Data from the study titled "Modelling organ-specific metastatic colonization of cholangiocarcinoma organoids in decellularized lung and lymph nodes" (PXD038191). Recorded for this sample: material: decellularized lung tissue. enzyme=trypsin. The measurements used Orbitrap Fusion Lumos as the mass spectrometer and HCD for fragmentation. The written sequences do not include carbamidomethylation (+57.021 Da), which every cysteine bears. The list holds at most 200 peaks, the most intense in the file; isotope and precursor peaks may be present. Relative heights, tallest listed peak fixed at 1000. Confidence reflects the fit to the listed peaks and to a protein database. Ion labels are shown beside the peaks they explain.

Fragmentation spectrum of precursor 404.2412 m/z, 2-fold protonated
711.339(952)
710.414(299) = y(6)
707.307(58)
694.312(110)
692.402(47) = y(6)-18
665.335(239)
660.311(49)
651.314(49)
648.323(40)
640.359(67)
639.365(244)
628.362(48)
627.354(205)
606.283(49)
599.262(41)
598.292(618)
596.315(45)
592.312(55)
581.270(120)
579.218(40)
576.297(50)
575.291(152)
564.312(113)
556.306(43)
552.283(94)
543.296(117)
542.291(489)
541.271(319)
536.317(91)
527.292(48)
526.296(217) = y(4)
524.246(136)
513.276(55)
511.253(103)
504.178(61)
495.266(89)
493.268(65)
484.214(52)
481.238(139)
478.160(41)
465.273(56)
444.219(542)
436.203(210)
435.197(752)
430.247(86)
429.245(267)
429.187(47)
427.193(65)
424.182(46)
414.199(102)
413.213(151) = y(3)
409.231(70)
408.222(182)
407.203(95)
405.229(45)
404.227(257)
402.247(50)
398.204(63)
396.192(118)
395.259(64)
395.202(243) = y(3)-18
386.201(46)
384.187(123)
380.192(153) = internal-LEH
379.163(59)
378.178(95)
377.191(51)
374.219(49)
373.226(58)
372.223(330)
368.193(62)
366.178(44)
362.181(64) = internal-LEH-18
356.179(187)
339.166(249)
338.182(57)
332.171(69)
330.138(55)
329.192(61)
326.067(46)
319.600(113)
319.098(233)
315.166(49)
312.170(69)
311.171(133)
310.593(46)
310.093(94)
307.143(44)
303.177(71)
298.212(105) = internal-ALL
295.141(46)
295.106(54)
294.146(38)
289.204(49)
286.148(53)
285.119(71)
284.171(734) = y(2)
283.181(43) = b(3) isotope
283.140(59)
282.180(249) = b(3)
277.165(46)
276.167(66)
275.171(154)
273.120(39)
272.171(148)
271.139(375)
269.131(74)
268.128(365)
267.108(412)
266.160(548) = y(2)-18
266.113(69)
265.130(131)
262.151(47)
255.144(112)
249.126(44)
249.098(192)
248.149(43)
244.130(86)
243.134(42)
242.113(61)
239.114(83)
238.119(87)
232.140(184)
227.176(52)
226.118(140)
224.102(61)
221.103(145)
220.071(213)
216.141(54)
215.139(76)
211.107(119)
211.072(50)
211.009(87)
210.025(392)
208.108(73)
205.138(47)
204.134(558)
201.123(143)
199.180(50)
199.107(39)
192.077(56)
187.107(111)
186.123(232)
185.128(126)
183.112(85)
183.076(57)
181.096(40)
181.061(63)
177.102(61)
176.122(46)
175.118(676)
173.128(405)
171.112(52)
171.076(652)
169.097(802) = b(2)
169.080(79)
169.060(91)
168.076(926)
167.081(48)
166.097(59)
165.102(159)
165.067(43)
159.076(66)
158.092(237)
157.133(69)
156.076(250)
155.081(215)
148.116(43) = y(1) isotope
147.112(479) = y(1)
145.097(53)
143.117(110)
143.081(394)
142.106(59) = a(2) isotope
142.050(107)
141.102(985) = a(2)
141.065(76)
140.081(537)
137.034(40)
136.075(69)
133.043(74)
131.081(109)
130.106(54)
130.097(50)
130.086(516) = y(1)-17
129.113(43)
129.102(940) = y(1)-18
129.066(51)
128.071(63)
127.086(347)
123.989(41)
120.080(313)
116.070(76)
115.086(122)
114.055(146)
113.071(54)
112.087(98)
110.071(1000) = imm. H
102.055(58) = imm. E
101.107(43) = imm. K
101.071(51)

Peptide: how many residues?
A total of 7 residues.

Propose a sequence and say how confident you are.
PALLEHK [firm, 99%]